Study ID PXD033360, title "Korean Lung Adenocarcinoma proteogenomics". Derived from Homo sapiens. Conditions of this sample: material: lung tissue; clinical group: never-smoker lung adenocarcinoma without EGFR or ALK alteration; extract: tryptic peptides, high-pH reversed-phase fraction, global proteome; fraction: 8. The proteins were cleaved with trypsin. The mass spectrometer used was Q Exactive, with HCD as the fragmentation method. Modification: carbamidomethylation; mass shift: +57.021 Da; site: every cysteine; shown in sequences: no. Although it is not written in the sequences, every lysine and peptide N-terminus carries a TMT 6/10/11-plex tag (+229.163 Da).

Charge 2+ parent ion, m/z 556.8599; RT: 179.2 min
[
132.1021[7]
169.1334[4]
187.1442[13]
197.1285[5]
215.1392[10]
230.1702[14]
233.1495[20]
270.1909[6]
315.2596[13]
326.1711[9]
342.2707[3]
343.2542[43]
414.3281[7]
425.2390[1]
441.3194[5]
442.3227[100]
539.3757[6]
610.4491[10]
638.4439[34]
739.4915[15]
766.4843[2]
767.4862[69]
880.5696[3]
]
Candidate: IVPVEITI
Confidence in the match: very strong
Close rivals: nothing close
Modifications: only the fixed ones | Chemical formula: C50[13C]4H94N9[15N]O14 | Calculated mass: 1111.7056 Da | Mass error: -0.3 ppm | Intensity explained: 93% | Backbone bonds with an ion: 7 of 7 | Taxon: Homo sapiens | Neutral mass: 1111.705 Da | Cleavage: one end was not made by the enzyme | Stretches of unproven order: none
Ions assigned:
mz,ion
132.1021,y1
233.1495,y2
343.2542,b1
442.3227,b2
539.3757,b3
638.4439,b4
767.4862,b5
880.5696,b6
215.1392,y2-H2O
315.2596,a1
414.3281,a2
610.4491,a4
739.4915,a5
169.1334,int(VP-CO)
197.1285,int(VP)
326.1711,int(PVE)
425.2390,int(VPVE)
230.1702,intact tag